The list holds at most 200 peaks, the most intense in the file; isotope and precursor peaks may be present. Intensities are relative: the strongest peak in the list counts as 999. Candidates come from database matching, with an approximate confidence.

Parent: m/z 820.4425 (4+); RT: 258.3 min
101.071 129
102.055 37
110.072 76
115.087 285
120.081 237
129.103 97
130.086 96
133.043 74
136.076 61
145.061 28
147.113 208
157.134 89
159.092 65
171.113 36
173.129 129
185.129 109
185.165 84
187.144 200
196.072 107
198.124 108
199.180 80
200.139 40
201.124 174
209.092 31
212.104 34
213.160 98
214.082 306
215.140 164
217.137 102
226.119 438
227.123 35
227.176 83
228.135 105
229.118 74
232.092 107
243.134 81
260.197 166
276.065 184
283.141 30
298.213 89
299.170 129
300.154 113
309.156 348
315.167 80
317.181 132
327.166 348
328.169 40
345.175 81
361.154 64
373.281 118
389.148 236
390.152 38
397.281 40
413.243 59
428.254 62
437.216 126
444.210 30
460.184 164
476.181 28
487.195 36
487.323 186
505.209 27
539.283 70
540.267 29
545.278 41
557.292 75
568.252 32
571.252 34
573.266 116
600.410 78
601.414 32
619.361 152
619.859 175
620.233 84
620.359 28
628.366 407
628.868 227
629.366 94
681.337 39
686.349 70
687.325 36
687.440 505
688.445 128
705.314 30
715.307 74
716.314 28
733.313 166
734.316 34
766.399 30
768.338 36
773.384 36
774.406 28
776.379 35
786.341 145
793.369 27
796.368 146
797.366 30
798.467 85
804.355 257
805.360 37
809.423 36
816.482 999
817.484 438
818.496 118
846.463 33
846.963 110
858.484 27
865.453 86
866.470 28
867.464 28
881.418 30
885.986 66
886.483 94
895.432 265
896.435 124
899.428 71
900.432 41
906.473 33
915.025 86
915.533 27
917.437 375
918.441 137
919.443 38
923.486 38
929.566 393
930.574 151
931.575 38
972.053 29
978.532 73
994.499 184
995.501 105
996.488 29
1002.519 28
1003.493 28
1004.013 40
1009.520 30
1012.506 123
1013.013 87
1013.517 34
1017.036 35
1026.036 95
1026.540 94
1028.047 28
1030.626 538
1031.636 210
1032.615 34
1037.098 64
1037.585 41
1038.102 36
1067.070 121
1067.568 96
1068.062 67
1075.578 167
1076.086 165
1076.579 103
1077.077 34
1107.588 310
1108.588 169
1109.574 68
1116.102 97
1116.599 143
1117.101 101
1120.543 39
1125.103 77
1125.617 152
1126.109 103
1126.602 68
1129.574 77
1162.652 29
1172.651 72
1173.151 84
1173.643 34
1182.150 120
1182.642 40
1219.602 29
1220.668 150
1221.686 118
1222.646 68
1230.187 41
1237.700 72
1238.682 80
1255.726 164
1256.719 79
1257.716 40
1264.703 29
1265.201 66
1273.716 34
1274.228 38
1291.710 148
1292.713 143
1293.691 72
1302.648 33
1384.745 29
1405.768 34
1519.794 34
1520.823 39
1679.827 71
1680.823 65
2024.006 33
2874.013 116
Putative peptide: GSSLC[Carbamidomethyl]DIAILVVDIMHGLEPQTIESINLLK 99%
Calculated monoisotopic mass: 3277.7302 Da | Precursor error: +3.3 ppm | Explained intensity: 68% | Cleavages seen: 22 of 29 | Protein: Eukaryotic translation initiation factor 5B (EIF5B, O60841) | Location: 716-745 | Order not shown by the fragments: G1-S2, D13-M15, H16-E19, P20-Q21
Labelled peaks: 147.113 [y1]; 260.197 [y2]; 373.281 [y3]; 187.144 [y3^2]; 487.323 [y4]; 600.410 [y5]; 687.440 [y6]; 816.482 [y7]; 929.566 [y8]; 1030.626 [y9]; 1255.726 [y11]; 628.366 [y11^2]; 846.463 [y15^2]; 1026.036 [y18^2]; 1075.578 [y19^2]; 1125.103 [y20^2]; 1273.716 [y23^2]; 145.061 [b2]; 232.092 [b3]; 345.175 [b4]; 505.209 [b5]; 620.233 [b6]; 733.313 [b7]; 804.355 [b8]; 917.437 [b9]; 2024.006 [b19]; 1012.506 [b19^2]; 129.103 [y1-H2O]; 130.086 [y1-NH3]; 798.467 [y7-H2O]; 1237.700 [y11-H2O]; 1238.682 [y11-NH3]; 619.361 [y11-H2O^2]; 619.859 [y11-NH3^2]; 1017.036 [y18-H2O^2]; 1067.070 [y19-NH3^2]; 1116.102 [y20-H2O^2]; 1172.651 [y21-H2O^2]; 1264.703 [y23-H2O^2]; 1265.201 [y23-NH3^2]; 214.082 [b3-H2O]; 327.166 [b4-H2O]; 487.195 [b5-H2O]; 715.307 [b7-H2O]; 786.341 [b8-H2O]; 899.428 [b9-H2O]; 1003.493 [b19-H2O^2]; 317.181 [a4]; 157.134 [IA-CO internal]; 171.113 [GL internal]; 173.129 [SL-CO internal]; 185.129 [IA internal]; 185.165 [LV-CO internal]; 198.124 [PQ-CO internal]; 199.180 [IL-CO internal]; 200.139 [IN-CO internal]; 201.124 [SL internal]; 213.160 [LV internal]; 215.140 [TI internal]; 226.119 [PQ internal]; 227.176 [IL internal]; 228.135 [IN internal]; 229.118 [DI internal]; 243.134 [LE internal]; 276.065 [C[Carbamidomethyl]D internal]; 298.213 [IAI internal]; 300.154 [DIA internal]; 315.167 [SIN internal]; 361.154 [SLC[Carbamidomethyl] internal]; 389.148 [LC[Carbamidomethyl]D internal]; 397.281 [AILV internal]; 437.216 [HGLE internal]; 444.210 [ESIN internal]; 460.184 [C[Carbamidomethyl]DIA internal]; 476.181 [SLC[Carbamidomethyl]D internal]; 101.071 [immonium Q]; 102.055 [immonium E]; 110.072 [immonium H]; 133.043 [immonium C(cam)]; 227.123 [PQ internal iso1]; 328.169 [b4-H2O iso1]; 390.152 [LC[Carbamidomethyl]D internal iso1]; 601.414 [y5 iso1]; 620.359 [y11-NH3^2 iso1]; 628.868 [y11^2 iso1]; 629.366 [y11^2 iso2]; 688.445 [y6 iso1]; 716.314 [b7-H2O iso1]; 734.316 [b7 iso1]; 805.360 [b8 iso1]; 817.484 [y7 iso1]; 900.432 [b9-H2O iso1]; 918.441 [b9 iso1]; 919.443 [b9 iso2]; 930.574 [y8 iso1]; 931.575 [y8 iso2]; 1013.013 [b19^2 iso1]; 1013.517 [b19^2 iso2]; 1026.540 [y18^2 iso1]; 1031.636 [y9 iso1]; 1067.568 [y19-NH3^2 iso1]; 1068.062 [y19-NH3^2 iso2]; 1076.086 [y19^2 iso1]; 1076.579 [y19^2 iso2]; 1077.077 [y19^2 iso3]; 1116.599 [y20-H2O^2 iso1]; 1117.101 [y20-H2O^2 iso2]; 1173.151 [y21-H2O^2 iso1]; 1173.643 [y21-H2O^2 iso2]; 1256.719 [y11 iso1]; 1257.716 [y11 iso2]; 1274.228 [y23^2 iso1]

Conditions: In terms of species, the sample is from Homo sapiens. Sample conditions: material: cell line; strain: TOV112DR. Digestion enzyme: trypsin. MS2 fragmentation method: HCD.